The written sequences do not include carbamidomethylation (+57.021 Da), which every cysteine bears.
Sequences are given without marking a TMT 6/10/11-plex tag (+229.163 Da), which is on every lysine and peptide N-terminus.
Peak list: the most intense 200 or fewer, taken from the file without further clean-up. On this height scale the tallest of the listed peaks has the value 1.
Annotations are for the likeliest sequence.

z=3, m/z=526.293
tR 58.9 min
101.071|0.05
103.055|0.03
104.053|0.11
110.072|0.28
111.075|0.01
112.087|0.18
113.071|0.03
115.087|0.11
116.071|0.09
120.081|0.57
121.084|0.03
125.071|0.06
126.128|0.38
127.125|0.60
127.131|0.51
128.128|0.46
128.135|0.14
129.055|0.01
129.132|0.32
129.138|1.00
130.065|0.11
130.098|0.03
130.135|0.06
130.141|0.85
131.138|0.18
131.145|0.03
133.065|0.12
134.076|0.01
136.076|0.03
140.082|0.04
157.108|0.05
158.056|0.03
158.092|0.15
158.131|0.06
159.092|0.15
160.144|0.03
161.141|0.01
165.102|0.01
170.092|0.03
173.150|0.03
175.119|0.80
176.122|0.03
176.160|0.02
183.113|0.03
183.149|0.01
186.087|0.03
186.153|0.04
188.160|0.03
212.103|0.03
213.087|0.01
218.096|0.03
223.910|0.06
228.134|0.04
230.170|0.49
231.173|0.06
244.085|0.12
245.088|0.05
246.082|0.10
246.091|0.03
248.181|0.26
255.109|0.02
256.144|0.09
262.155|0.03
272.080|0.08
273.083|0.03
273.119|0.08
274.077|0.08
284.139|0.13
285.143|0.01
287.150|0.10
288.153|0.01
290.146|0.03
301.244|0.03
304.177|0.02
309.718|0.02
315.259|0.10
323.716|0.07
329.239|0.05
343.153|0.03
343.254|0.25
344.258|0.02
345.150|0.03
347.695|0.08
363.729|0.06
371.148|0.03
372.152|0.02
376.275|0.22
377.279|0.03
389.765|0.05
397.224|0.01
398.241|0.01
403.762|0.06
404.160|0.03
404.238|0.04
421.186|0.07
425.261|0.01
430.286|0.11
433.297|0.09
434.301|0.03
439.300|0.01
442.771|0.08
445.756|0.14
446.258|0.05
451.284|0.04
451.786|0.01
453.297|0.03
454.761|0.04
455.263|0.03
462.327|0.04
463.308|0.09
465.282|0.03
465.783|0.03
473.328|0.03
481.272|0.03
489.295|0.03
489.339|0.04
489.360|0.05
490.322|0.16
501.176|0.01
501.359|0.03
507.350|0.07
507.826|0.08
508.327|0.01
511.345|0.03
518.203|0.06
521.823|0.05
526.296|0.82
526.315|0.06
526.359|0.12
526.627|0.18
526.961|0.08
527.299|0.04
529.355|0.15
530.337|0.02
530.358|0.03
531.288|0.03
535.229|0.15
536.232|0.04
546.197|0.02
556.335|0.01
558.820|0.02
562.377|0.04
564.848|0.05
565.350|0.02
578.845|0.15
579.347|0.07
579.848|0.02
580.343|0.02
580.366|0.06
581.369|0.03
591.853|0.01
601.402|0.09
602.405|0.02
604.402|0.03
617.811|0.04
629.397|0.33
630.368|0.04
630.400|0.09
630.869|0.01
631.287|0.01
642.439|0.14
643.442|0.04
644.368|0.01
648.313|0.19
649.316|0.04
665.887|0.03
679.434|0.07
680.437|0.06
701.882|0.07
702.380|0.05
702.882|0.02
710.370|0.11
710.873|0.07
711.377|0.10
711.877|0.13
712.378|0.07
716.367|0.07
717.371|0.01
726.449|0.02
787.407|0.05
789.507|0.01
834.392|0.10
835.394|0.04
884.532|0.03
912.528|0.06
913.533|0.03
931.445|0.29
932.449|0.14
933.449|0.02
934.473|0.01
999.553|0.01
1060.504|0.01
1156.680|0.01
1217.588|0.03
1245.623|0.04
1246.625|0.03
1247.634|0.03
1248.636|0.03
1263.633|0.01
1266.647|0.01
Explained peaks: 175.119 -> y1 | 290.146 -> y2 | 421.186 -> y3 | 535.229 -> y4 | 648.313 -> y5 | 834.392 -> y6 | 931.445 -> y7 | 617.811 -> y9(2+) | 343.254 -> b1 | 490.322 -> b2 | 323.716 -> b3(2+) | 465.282 -> b5(2+) | 521.823 -> b6(2+) | 1156.680 -> b7 | 578.845 -> b7(2+) | 644.368 -> b8(2+) | 701.882 -> b9(2+) | 157.108 -> y1-18 | 158.092 -> y1-17 | 273.119 -> y2-17 | 404.160 -> y3-17 | 518.203 -> y4-17 | 631.287 -> y5-17 | 1217.588 -> y9-17 | 629.397 -> b3-17 | 726.449 -> b4-17 | 363.729 -> b4-17(2+) | 912.528 -> b5-17 | 315.259 -> a1 | 462.327 -> a2 | 526.296 -> precursor(3+) | 218.096 -> internal NM-28 | 228.134 -> internal LN | 246.091 -> internal NM | 256.144 -> internal PW-28 | 284.139 -> internal PW | 304.177 -> internal FR | 397.224 -> internal PWL | 104.053 -> Imm-M | 112.087 -> Imm-R-17 | 120.081 -> Imm-F | 159.092 -> Imm-W | 230.170 -> intact tag | 126.128 -> reporter | 127.125 -> reporter | 127.131 -> reporter | 128.128 -> reporter | 128.135 -> reporter | 129.132 -> reporter | 129.138 -> reporter | 130.135 -> reporter | 130.141 -> reporter | 131.138 -> reporter | 131.145 -> reporter | 121.084 -> Imm-F M+1 | 176.122 -> y1 M+1 | 231.173 -> intact tag M+1 | 285.143 -> internal PW M+1 | 344.258 -> b1 M+1 | 465.783 -> b5(2+) M+1 | 526.627 -> precursor(3+) M+1 | 526.961 -> precursor(3+) M+2 | 527.299 -> precursor(3+) M+3 | 536.232 -> y4 M+1 | 579.347 -> b7(2+) M+1 | 579.848 -> b7(2+) M+2 | 630.400 -> b3-17 M+1 | 649.316 -> y5 M+1 | 702.380 -> b9(2+) M+1 | 702.882 -> b9(2+) M+2 | 835.394 -> y6 M+1 | 913.533 -> b5-17 M+1 | 932.449 -> y7 M+1 | 933.449 -> y7 M+2
Suggested sequence: LFRPWLNMDR [0.99]
Mods: only the fixed ones
Calculated mass: 1575.8547 Da
Matched intensity: 65%
Backbone bonds with an ion: 9 of 9
Precursor neutral mass: 1575.857 Da

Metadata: Sample organism: Mus musculus. Sample conditions: strain: C57BL/6J; material: heart left ventricle. Digestion enzyme: trypsin. Acquisition details: instrument Q Exactive, fragmentation HCD.